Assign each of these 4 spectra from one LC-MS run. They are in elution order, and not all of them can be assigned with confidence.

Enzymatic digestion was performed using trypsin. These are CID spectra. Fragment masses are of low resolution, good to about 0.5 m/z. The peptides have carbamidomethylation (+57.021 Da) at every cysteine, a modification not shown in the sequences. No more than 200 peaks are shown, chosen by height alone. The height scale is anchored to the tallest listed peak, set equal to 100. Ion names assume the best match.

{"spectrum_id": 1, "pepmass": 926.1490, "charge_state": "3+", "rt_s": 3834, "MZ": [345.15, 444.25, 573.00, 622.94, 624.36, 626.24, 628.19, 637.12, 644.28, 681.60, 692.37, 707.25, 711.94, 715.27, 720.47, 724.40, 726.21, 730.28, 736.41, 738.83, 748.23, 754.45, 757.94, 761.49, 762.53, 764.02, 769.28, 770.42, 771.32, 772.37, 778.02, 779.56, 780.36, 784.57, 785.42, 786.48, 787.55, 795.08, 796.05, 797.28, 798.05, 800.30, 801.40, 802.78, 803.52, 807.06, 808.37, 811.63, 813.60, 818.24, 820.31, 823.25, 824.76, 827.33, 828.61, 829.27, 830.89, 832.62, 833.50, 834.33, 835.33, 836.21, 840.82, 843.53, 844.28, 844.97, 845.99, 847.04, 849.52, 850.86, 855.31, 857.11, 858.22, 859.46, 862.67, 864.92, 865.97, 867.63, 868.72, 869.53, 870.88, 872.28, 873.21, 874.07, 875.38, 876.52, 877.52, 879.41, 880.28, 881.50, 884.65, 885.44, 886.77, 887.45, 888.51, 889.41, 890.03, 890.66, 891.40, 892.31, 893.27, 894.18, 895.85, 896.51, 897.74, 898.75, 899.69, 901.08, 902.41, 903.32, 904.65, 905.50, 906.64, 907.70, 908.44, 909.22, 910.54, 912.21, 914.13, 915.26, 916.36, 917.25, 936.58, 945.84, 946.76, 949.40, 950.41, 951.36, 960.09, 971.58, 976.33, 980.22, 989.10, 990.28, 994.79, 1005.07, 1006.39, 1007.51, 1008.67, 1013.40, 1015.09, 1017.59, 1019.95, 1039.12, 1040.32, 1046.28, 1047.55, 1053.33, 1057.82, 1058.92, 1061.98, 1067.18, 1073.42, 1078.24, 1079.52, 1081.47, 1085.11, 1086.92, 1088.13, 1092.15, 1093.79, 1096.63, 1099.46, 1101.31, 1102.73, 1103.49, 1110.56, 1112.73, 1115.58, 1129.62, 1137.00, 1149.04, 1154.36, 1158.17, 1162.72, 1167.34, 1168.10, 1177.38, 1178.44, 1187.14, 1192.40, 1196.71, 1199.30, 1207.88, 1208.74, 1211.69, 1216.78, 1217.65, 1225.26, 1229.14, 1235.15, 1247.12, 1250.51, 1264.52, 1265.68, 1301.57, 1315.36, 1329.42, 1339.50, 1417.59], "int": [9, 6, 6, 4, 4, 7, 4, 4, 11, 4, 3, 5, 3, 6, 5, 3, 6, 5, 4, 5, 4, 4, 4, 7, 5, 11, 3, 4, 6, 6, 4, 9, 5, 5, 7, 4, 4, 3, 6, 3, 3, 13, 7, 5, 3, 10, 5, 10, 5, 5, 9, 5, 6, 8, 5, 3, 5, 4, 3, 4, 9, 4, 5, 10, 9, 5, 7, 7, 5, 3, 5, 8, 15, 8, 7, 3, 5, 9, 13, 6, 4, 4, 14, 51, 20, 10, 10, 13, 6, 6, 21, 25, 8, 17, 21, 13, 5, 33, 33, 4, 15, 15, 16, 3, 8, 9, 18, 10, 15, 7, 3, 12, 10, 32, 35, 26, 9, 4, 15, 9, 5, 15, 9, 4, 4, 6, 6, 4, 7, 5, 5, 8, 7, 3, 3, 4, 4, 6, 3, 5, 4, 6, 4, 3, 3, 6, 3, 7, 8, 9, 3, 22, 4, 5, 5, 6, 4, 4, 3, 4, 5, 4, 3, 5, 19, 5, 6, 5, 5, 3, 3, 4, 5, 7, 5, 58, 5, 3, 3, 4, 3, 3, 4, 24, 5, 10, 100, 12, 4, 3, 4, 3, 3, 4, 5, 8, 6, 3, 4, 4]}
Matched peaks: 345.15 = y3 +PTK | 644.28 = y6 +AEV | 800.30 = y8 +GV | 887.45 = y9 +S | 1129.62 = y11 +EL | 1211.69 = y24^2+ | 803.52 = b7 | 1162.72 = b11 | 1067.18 = b21^2+ | 1102.73 = b22^2+ +A | 1167.34 = b23^2+ +E | 1216.78 = b24^2+ +V | 936.58 = b18-H2O^2+ | 801.40 = y8 iso1
Hits:
- QLIPHLTQGSSVVDGDELSGVAEVPTK, good, 90%
Molecular formula: C120H198N32O43
Monoisotopic mass: 2775.4291 Da

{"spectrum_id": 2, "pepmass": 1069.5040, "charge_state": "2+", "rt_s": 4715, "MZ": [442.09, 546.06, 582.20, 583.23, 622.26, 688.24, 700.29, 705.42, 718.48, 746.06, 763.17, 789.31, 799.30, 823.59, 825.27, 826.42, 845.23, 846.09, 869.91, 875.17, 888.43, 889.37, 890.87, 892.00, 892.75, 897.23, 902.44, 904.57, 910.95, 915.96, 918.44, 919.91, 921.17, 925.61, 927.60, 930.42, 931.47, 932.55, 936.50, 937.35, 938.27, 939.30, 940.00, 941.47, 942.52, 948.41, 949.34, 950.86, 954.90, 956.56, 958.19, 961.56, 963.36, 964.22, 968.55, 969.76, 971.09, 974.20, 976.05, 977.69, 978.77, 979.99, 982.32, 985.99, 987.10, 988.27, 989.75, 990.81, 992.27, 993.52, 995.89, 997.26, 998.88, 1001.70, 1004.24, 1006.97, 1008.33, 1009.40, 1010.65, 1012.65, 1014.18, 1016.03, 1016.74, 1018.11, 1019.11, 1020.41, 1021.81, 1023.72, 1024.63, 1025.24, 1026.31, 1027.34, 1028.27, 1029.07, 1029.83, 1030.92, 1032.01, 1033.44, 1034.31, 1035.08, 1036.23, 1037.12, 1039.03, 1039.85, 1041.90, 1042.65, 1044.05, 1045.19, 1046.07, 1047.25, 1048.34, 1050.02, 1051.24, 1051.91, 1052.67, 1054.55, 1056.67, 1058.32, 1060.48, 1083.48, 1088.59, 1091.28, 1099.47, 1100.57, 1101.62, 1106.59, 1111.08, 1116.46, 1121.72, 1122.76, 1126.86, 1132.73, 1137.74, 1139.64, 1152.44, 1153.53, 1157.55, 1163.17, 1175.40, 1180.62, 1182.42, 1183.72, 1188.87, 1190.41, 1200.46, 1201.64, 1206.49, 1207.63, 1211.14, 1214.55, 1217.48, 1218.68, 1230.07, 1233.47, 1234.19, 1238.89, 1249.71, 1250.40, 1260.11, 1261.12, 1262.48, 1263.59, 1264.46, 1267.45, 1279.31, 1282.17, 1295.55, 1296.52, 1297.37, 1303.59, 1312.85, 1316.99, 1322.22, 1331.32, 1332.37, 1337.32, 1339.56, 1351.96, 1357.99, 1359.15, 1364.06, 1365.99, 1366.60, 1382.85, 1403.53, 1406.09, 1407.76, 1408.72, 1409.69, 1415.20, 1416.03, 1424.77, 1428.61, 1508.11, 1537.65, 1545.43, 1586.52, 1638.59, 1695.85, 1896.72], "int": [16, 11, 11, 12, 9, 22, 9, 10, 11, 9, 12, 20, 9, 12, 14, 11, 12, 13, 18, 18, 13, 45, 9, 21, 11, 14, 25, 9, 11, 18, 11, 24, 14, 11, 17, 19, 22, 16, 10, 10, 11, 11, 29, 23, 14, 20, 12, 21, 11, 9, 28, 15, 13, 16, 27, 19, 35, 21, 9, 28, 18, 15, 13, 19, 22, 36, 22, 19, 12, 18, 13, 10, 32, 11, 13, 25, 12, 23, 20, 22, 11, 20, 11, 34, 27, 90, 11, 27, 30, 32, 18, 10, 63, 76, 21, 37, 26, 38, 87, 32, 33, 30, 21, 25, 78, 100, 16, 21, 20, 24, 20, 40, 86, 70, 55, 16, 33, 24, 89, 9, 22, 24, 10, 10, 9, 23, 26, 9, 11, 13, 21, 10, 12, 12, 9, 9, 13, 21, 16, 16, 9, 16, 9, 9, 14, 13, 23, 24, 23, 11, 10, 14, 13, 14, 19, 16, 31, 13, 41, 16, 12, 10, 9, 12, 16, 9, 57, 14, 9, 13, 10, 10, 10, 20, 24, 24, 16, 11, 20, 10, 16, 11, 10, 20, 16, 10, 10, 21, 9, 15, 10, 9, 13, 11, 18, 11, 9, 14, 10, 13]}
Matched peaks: 718.48 = y6 | 789.31 = y7 +A | 888.43 = y8 +V | 1051.24 = y9 +Y | 1180.62 = y10 +E | 1295.55 = y11 +D | 1408.72 = y12 +I | 1537.65 = y13 +E | 1638.59 = y14 +T | 1896.72 = y16 +EE | 1250.40 = b10 | 583.23 = b5-H2O | 825.27 = b7-H2O | 930.42 = a8 | 1060.48 = p-H2O^2+ | 1296.52 = y11 iso1 | 1409.69 = y12 iso1
Hits:
- QLEETEIDEYVAEIEAEK, good, 90%
Molecular formula: C92H144N20O38
Monoisotopic mass: 2136.9950 Da

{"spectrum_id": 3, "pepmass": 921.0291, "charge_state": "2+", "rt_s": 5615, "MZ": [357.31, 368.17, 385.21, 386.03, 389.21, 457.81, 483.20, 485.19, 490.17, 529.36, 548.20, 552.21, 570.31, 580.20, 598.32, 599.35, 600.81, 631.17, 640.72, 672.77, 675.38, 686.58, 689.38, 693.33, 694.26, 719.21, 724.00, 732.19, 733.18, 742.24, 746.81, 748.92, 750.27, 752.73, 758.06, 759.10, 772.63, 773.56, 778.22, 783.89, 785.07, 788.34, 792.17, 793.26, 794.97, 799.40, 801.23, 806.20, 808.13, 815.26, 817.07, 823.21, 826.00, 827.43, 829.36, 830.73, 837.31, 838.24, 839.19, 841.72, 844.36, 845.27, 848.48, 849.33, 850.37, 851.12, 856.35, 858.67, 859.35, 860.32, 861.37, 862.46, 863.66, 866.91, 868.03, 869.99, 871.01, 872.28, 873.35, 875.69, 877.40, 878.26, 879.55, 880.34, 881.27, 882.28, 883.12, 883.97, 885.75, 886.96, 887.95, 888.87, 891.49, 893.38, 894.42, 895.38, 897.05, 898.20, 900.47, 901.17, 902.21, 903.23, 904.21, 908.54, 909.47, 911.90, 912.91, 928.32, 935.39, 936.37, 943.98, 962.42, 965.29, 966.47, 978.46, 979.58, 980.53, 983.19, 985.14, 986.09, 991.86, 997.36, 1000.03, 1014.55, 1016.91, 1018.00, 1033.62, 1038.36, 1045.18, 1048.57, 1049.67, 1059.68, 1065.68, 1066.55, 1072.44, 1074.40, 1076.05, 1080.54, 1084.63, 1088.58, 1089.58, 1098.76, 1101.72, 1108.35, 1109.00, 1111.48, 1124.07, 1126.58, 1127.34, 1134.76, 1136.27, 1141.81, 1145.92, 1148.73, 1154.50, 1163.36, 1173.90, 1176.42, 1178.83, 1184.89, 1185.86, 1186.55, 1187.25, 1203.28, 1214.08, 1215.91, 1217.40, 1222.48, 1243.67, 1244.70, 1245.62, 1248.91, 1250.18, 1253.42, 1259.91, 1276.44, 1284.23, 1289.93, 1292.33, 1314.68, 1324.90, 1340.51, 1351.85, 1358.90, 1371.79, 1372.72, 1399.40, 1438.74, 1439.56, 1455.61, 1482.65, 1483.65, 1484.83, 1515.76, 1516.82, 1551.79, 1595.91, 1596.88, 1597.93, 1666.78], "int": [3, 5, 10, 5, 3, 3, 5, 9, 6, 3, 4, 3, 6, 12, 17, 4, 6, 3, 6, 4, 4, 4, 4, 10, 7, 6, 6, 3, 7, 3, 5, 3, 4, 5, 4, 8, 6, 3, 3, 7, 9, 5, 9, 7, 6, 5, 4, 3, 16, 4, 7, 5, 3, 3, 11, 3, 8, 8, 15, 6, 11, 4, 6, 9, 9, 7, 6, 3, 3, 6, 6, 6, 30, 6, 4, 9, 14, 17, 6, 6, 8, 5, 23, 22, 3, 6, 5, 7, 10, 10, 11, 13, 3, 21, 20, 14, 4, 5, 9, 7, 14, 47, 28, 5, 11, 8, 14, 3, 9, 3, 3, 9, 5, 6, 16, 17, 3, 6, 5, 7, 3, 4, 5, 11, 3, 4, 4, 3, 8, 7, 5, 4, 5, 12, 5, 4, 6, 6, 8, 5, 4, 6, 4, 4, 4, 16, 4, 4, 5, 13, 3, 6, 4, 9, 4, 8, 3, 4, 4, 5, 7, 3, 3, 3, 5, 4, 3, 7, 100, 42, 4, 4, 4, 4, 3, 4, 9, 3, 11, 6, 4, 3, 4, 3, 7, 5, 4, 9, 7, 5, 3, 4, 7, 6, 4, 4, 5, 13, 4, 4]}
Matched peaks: 693.33 = y5 | 792.17 = y6 +V | 863.66 = y7 +A | 962.42 = y8 +V | 1033.62 = y9 +A | 1243.67 = y11 +PL | 1314.68 = y12 +A | 1371.79 = y13 +G | 1515.76 = y15 +SG | 808.13 = y16^2+ +V | 598.32 = b7 | 879.55 = b10 +PLA | 978.46 = b11 +V | 1148.73 = b13 +AV | 1596.88 = y16-H2O | 580.20 = b7-H2O | 385.21 = a4 | 570.31 = a7 | 599.35 = b7 iso1 | 1244.70 = y11 iso1 | 1372.72 = y13 iso1 | 1516.82 = y15 iso1 | 1597.93 = y16-H2O iso1
Hits:
- IIVSGGAPLAVAVEEFLR, firm, 99%
Molecular formula: C85H141N21O24
Monoisotopic mass: 1840.0458 Da

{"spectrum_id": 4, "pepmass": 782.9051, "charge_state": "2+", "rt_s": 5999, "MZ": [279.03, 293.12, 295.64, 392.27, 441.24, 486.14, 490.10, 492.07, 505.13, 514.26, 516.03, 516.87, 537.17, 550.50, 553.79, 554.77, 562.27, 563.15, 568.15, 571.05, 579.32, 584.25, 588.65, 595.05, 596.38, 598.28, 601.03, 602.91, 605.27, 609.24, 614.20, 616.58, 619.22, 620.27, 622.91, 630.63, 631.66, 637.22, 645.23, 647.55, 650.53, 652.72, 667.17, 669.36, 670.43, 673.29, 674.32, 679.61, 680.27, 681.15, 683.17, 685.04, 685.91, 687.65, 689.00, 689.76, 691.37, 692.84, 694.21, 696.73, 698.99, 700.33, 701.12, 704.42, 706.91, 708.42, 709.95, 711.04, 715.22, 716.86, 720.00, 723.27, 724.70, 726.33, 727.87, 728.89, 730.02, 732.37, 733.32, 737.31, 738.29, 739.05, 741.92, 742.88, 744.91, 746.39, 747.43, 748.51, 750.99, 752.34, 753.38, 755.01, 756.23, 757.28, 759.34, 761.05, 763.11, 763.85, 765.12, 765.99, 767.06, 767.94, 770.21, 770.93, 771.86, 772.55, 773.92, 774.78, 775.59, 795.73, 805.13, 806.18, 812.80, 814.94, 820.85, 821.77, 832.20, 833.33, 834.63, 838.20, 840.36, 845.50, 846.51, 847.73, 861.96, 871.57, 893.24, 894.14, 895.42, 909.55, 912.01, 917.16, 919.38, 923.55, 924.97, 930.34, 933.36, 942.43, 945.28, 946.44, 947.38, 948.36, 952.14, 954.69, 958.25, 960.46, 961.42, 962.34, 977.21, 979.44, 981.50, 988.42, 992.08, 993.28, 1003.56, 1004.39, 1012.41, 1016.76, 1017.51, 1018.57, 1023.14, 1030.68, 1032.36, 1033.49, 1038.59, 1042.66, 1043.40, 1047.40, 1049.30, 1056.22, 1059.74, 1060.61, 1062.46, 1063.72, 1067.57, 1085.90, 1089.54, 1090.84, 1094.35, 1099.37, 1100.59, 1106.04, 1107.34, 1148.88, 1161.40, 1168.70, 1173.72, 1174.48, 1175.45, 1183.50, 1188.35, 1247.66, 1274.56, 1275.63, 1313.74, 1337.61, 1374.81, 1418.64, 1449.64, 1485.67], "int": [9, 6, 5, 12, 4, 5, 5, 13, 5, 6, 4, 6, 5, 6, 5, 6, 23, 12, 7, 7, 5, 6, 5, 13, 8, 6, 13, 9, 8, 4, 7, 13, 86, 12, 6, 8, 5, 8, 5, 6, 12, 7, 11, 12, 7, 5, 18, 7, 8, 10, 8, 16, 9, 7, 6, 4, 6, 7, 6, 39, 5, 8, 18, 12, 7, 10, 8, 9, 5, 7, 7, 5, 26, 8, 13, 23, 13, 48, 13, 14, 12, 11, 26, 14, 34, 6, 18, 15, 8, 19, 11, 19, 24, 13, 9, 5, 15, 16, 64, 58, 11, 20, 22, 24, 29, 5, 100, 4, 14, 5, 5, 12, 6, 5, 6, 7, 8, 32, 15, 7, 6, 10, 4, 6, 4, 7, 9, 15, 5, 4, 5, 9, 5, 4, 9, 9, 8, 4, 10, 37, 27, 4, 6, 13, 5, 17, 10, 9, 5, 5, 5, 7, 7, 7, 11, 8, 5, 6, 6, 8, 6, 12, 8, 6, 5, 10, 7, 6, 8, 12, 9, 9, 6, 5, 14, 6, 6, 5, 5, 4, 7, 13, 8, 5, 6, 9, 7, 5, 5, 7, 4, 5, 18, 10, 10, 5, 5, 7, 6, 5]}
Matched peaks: 392.27 = y4 | 562.27 = y6 +GL | 619.22 = y7 +G | 732.37 = y8 +I | 845.50 = y9 +I | 960.46 = y10 +D | 696.73 = y15^2+ | 492.07 = b5 | 605.27 = b6 +L | 833.33 = b8 +DI | 946.44 = b9 +I | 1003.56 = b10 +G | 1274.56 = b13 +GLT | 1418.64 = b15 +GS | 942.43 = y10-H2O | 293.12 = a2 | 773.92 = p-H2O^2+ | 620.27 = y7 iso1 | 733.32 = y8 iso1 | 846.51 = y9 iso1 | 947.38 = b9 iso1 | 961.42 = y10 iso1 | 1004.39 = b10 iso1 | 1275.63 = b13 iso1
Hits:
- (+42.01)-MFGGGLDIIGGLTGSK, tentative, 50%
- (+42.01)-MFGGGLDIIGGITGSK, tentative, 50%
The sequence fits with Ile and with Leu.